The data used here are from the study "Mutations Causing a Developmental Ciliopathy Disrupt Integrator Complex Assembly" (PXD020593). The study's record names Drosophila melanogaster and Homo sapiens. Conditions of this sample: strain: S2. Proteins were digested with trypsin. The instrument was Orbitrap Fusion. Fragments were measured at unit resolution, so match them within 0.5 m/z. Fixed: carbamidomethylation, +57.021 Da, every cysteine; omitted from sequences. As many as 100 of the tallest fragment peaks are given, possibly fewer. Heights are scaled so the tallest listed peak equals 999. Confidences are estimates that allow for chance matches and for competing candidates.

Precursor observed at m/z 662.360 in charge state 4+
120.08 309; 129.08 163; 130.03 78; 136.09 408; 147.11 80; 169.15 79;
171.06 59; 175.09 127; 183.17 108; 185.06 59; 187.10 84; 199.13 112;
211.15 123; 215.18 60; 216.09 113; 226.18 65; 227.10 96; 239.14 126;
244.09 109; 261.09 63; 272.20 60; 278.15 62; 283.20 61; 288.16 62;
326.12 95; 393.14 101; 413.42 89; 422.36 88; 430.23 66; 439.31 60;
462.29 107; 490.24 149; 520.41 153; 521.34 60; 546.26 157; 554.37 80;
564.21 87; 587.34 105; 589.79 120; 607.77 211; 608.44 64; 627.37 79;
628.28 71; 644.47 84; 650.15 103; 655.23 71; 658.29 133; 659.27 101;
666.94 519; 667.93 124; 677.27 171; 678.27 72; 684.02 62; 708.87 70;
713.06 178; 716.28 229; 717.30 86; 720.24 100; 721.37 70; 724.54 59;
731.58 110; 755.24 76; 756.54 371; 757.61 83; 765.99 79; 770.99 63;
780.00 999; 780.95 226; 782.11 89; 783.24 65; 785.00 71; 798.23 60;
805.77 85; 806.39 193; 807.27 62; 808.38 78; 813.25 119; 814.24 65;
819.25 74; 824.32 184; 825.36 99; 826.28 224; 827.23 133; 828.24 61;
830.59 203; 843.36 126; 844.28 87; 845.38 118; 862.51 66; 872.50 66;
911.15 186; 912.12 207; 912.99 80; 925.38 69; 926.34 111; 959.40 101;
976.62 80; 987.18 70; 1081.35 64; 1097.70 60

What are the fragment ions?
ion	m/z
y_14 2+	756.54
b_8 or b_16 2+	826.28
y_15 2+	806.39
y_17 2+	911.15
y_13 2+	713.06
y_1-H2O	129.08
b_2-NH3	183.17
b_9 2+	462.29
b_5	587.34
y_1	147.11
b_8-H2O	808.38
b_7	755.24
y_16 2+	862.51

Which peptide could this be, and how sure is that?
AKEEEPAAPLVSGIEEAGMHIVLKK, probability 99%